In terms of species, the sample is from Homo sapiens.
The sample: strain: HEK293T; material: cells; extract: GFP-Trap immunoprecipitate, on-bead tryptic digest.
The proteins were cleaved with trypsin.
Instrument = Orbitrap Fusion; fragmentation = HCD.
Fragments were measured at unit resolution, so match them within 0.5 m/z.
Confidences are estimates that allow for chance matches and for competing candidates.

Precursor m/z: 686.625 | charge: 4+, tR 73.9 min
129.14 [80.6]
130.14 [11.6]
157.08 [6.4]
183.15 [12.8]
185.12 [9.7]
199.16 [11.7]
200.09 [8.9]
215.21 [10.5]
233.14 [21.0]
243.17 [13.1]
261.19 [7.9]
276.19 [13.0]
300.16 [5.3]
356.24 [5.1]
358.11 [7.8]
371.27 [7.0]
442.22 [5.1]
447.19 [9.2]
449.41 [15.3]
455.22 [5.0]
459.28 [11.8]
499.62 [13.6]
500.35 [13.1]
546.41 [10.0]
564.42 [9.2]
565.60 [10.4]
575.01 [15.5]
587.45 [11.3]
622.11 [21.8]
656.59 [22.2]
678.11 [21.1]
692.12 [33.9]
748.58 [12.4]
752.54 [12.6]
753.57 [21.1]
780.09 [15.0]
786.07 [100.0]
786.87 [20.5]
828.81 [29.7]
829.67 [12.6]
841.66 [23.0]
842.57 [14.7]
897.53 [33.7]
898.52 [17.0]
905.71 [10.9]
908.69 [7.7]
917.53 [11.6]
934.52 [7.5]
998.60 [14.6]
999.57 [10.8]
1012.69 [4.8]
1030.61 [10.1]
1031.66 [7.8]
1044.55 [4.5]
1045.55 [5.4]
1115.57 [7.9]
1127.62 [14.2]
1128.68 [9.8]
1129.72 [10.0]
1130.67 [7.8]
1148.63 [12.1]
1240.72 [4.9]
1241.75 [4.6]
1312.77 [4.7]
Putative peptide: LFKPSFDVKDALAALETPGRPSQQK - confident, 99%
PTMs: none | Explained intensity: 63% | Backbone bonds with an ion: 14 of 24 | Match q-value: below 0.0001 | Source protein: DNA topoisomerase 2-binding protein 1 (TOPBP1, Q92547) | Position in protein: 832-856 | Residues whose order the peaks leave open: L1-F2, S5-F6, D7-V8, D10-A11, P18-R20, P21-K25
Assignments:
587.45 → y5
897.53 → y8
449.41 → y8 2+
998.60 → y9
1127.62 → y10
564.42 → y10 2+
1240.72 → y11
656.59 → y12 2+
692.12 → y13 2+
748.58 → y14 2+
841.66 → y16 2+
905.71 → y17 2+
1012.69 → y19 2+
1129.72 → y21 2+
753.57 → y21 3+
786.07 → y22 3+
828.81 → y23 3+
261.19 → b2
934.52 → b8
752.54 → b14 2+
129.14 → y1-H2O
243.17 → b2-H2O
371.27 → b3-H2O
917.53 → b8-NH3
1044.55 → b9-H2O
1045.55 → b9-NH3
233.14 → a2
499.62 → y14 3+ or y9 2+
898.52 → y8 isotope
999.57 → y9 isotope
1128.68 → y10 isotope
1241.75 → y11 isotope